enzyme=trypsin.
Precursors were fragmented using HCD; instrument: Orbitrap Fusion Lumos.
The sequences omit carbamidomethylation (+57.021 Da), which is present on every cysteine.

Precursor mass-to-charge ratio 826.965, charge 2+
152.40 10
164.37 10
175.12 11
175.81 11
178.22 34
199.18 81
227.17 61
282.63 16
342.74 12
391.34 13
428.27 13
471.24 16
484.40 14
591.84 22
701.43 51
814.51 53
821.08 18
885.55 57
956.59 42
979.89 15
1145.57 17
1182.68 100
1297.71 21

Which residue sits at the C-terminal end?
Arginine, R.

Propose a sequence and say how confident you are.
LLEDPEAAITALLQR
Confidence in the match: 99%
Alternative assignments: none

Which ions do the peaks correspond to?
175.12: y1+, 199.18: a2+, 227.17: b2+, 471.24: b4+, 591.84: y11++, 701.43: y6+, 814.51: y7+, 885.55: y8+, 956.59: y9+, 1182.68: y11+, 1297.71: y12+

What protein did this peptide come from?
Fatty acid synthase (MSMEI_4637, I7GCU8), residues 815 to 829.